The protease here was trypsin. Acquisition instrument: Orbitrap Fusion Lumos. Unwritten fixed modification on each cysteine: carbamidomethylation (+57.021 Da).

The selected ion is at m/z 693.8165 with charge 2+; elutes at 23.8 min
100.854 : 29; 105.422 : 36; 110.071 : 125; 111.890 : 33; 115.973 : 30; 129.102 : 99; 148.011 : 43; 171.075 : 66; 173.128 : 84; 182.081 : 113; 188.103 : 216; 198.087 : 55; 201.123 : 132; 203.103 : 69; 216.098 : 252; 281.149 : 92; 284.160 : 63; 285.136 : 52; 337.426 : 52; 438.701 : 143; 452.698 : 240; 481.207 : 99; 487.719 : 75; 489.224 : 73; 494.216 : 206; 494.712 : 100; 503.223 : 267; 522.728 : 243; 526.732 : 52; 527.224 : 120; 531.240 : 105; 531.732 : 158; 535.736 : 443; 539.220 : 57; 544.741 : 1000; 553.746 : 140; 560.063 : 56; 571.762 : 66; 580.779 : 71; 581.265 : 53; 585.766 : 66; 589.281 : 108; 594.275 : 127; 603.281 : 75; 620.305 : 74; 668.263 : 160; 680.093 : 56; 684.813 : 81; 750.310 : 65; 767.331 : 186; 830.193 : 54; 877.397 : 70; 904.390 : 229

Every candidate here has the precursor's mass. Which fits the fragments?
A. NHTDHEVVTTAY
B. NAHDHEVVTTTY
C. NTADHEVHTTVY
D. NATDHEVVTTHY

Which one? C, NTADHEVHTTVY. Tally of matched b and y ions: 2 for A, 2 for B, 12 for C and 6 for D.

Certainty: 99%
Marked peaks:
ion	m/z
b10-18^2	544.741
b9^2	503.223
b2	216.098
b8^2	452.698
b8	904.390
a2	188.103
b9-18^2	494.216
b7	767.331
b6	668.263
b10^2	553.746
TV internal	201.123
b11-18^2	594.275
Imm-H	110.071
y1	182.081
b9-17^2	494.712
y2	281.149
TV-28 internal	173.128
precursor-18^2	684.813
b11^2	603.281
y5	620.305
TT internal	203.103
b7-17	750.310
b5	539.220
b2-18	198.087